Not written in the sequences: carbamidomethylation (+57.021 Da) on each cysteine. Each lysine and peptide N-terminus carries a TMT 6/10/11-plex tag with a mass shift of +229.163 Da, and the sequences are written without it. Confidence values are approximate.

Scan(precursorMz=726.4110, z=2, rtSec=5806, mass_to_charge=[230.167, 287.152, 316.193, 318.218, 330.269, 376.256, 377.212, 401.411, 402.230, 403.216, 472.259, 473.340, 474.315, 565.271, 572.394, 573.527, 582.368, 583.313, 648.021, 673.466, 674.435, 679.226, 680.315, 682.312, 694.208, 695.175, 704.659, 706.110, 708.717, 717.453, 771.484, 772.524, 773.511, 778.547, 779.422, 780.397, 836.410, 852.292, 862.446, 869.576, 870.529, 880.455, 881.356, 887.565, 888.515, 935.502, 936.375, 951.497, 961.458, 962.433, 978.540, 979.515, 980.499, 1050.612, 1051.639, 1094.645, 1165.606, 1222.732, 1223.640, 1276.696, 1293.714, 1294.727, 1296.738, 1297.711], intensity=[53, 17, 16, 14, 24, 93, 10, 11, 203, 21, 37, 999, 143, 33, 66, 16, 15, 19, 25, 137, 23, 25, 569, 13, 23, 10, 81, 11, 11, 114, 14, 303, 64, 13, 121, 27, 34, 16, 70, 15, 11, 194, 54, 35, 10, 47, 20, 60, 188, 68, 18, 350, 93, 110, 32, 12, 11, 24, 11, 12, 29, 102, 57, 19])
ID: GDYDVTVPK (confidence 0.99)
Modified residues: only the fixed ones
Precursor error: +0.1 ppm
Backbone bonds with an ion: 7 of 8
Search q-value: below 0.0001
Protein's organism: Homo sapiens
Precursor neutral mass: 1450.807 Da
Stretches of unproven order: P8-K9
Fragment matches: 402.230 b2, 473.340 y2, 565.271 b3, 572.394 y3, 583.313 y8(2+), 673.466 y4, 680.315 b4, 772.524 y5, 862.446 b6-H2O, 869.576 y6-H2O, 870.529 y6-NH3, 880.455 b6, 887.565 y6, 961.458 b7-H2O, 979.515 b7, 1050.612 y7, 1165.606 y8

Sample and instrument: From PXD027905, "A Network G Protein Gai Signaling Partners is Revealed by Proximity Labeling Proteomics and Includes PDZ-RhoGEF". Biological source: Homo sapiens. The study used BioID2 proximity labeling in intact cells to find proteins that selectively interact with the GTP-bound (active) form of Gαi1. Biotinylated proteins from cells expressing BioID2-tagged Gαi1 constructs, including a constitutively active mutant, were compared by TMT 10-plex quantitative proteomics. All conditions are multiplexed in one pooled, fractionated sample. Proteins were digested with trypsin. The spectra come from Orbitrap Fusion, and fragmentation was by CID.